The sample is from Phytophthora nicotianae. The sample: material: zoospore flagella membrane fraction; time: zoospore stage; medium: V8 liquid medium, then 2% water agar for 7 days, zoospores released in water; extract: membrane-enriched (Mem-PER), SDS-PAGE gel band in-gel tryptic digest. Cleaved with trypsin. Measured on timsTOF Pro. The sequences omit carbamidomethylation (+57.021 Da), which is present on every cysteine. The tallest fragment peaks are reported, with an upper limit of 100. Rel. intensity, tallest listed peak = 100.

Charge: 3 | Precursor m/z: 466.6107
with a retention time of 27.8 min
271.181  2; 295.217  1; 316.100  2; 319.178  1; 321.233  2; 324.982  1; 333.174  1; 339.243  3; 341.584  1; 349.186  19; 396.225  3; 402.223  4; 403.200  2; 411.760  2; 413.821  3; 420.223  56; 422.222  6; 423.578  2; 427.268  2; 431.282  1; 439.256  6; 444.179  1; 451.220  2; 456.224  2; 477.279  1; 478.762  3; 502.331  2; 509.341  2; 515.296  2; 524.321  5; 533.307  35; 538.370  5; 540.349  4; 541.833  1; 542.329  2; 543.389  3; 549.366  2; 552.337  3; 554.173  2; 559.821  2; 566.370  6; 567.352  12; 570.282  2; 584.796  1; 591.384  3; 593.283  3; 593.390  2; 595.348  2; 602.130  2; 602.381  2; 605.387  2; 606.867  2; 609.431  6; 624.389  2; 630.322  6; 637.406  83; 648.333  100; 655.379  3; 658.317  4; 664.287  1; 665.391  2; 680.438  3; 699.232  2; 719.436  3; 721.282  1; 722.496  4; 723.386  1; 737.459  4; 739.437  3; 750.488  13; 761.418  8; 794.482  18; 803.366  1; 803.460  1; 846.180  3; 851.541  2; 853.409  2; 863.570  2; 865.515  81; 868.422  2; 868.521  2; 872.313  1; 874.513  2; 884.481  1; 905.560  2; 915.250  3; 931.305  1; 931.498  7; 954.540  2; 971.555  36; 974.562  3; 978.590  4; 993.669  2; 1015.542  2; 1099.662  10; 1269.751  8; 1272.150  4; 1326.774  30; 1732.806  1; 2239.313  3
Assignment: AGGIKPLIDLASSR
Est. probability: 99%
Alternatives: n/a
Molecular formula: C61H108N18O19; Calculated monoisotopic mass: 1396.8038 Da; Matched intensity: 73%; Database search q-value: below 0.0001
Peak annotations:
* 349.186 = y3
* 420.223 = y4
* 533.307 = y5
* 648.333 = y6
* 761.418 = y7
* 874.513 = y8
* 971.555 = y9
* 1099.662 = y10
* 606.867 = y11^2
* 1269.751 = y12
* 1326.774 = y13
* 427.268 = b5
* 524.321 = b6
* 637.406 = b7
* 750.488 = b8
* 865.515 = b9
* 978.590 = b10
* 403.200 = y4-17
* 515.296 = y5-18
* 630.322 = y6-18
* 954.540 = y9-17
* 477.279 = y9-18^2
* 655.379 = y13-17^2
* 722.496 = a8
* 339.243 = internal IKP
* 439.256 = internal PLID
* 552.337 = internal PLIDL